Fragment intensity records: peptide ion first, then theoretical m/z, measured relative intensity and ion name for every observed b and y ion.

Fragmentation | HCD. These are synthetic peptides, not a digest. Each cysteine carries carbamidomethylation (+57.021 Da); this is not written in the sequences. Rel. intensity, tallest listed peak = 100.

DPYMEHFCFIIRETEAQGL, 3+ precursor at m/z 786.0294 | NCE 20
132.102 [19] (y1) | 189.123 [70] (y2) | 213.087 [3] (b2) | 317.182 [12] (y3) | 388.219 [7] (y4) | 614.234 [6] (b9++)
670.776 [7] (b10++) | 805.368 [6] (b12++) | 869.889 [4] (b13++) | 903.453 [5] (y8) | 920.413 [16] (b14++) | 984.935 [50] (b15++)
1016.537 [8] (y9) | 1020.453 [74] (b16++) | 1072.501 [5] (y17++) | 1084.482 [100] (b17++) | 1112.993 [39] (b18++)

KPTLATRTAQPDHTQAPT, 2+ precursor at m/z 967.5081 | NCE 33
217.118 [36] (y2) | 226.155 [28] (b2) | 288.155 [8] (y3) | 511.324 [5] (b5) | 640.852 [12] (b12++) | 654.321 [9] (y6)
709.381 [17] (b13++) | 759.905 [39] (b14++) | 823.934 [75] (b15++) | 859.453 [100] (b16++) | 866.400 [14] (y8) | 903.461 [19] (y17++)
1068.616 [43] (b10) | 1280.696 [23] (b12)

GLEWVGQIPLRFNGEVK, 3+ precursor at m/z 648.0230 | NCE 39
147.113 [56] (y1) | 171.113 [75] (b2) | 246.181 [48] (y2) | 300.155 [21] (b3) | 432.245 [7] (y4) | 486.235 [14] (b4)
530.301 [26] (y9++) | 546.288 [4] (y5) | 585.303 [4] (b5) | 586.843 [7] (y10++) | 679.383 [38] (y12++) | 693.357 [5] (y6)
728.917 [20] (y13++) | 821.957 [4] (y14++) | 849.458 [5] (y7) | 886.478 [2] (y15++) | 962.542 [3] (y8) | 1059.595 [100] (y9)
1172.679 [14] (y10) | 1300.737 [2] (y11) | 1357.759 [23] (y12) | 1456.827 [5] (y13)

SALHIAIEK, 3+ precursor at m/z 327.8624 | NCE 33
147.113 [100] (y1) | 159.076 [40] (b2) | 276.155 [83] (y2) | 355.713 [100] (y6++) | 389.239 [37] (y3) | 409.219 [30] (b4)
412.255 [7] (y7++) | 460.277 [89] (y4) | 522.303 [12] (b5) | 573.361 [73] (y5) | 593.341 [9] (b6) | 710.420 [30] (y6)

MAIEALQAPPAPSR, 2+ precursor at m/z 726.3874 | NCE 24
175.119 [1] (y1) | 203.085 [6] (b2) | 316.169 [6] (b3) | 359.204 [16] (y3) | 430.241 [1] (y4) | 445.212 [5] (b4)
516.249 [13] (b5) | 527.294 [4] (y5) | 568.807 [1] (y11++) | 624.346 [100] (y6) | 625.349 [19] (y12++) | 629.333 [11] (b6)
695.383 [33] (y7) | 757.391 [10] (b7) | 823.442 [27] (y8) | 828.428 [31] (b8) | 925.481 [1] (b9) | 936.526 [15] (y9)
1007.563 [11] (y10) | 1093.571 [3] (b11) | 1136.606 [8] (y11) | 1249.690 [1] (y12)

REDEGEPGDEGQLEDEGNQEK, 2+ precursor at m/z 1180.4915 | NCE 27
147.113 [4] (y1) | 276.155 [7] (y2) | 286.151 [9] (b2) | 401.178 [38] (b3) | 404.214 [5] (y3) | 518.257 [4] (y4)
530.221 [18] (b4) | 575.278 [25] (y5) | 587.242 [4] (b5) | 688.302 [5] (y12++) | 704.321 [56] (y6) | 716.285 [100] (b6)
819.348 [19] (y7) | 870.359 [5] (b8) | 887.374 [6] (y16++) | 948.391 [10] (y8) | 985.386 [69] (b9) | 1042.917 [8] (b19++)
1061.475 [10] (y9) | 1107.439 [16] (b20++) | 1114.428 [21] (b10) | 1246.555 [15] (y11) | 1299.508 [16] (b12) | 1375.597 [43] (y12)
1412.592 [11] (b13) | 1490.624 [4] (y13) | 1541.635 [19] (b14) | 1644.698 [32] (y15) | 1656.662 [31] (b15) | 1785.705 [9] (b16)
1830.762 [5] (y17) | 1842.726 [6] (b17) | 1956.769 [3] (b18) | 1959.805 [7] (y18)

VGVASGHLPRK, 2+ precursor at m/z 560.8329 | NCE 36
147.113 [14] (y1) | 157.097 [31] (b2) | 256.166 [37] (b3) | 325.708 [15] (y5++) | 327.203 [4] (b4) | 354.219 [8] (y6++)
397.735 [31] (y7++) | 400.267 [59] (y3) | 433.254 [49] (y8++) | 482.788 [15] (y9++) | 511.299 [42] (y10++) | 513.351 [35] (y4)
608.315 [13] (b7) | 650.410 [24] (y5) | 707.431 [46] (y6) | 721.399 [5] (b8) | 794.463 [86] (y7) | 865.500 [100] (y8)
964.569 [11] (y9) | 1021.590 [22] (y10)